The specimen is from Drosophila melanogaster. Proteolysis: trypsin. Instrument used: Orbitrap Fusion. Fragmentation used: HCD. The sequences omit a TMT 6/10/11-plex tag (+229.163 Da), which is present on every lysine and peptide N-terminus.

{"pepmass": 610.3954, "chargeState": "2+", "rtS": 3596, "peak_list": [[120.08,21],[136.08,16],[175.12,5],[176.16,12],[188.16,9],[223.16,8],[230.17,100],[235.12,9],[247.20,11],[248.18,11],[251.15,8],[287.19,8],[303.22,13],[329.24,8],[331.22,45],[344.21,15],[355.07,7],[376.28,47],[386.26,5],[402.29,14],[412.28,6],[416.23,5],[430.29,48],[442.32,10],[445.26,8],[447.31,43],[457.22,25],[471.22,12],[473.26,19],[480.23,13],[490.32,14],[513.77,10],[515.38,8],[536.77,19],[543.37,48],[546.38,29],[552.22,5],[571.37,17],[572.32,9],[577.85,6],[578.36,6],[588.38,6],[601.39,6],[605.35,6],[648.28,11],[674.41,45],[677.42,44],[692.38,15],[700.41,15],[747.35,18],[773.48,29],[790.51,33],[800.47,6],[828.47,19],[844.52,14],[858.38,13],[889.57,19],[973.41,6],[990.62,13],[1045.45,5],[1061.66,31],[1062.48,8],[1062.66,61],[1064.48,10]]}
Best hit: TVIMVAK [0.99]
Explained intensity: 51%
Backbone bonds with an ion: 6 of 6
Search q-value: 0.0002
Residues the ladder does not order: none
Annotated peaks: 230.17 intact tag; 303.22 a1; 331.22 b1; 376.28 y1; 402.29 a2; 412.28 b2-H2O; 430.29 b2; 447.31 y2; 515.38 a3; 543.37 b3; 546.38 y3; 601.39 precursor-H2O(2+); 674.41 b4; 677.42 y4; 773.48 b5; 790.51 y5; 844.52 b6; 889.57 y6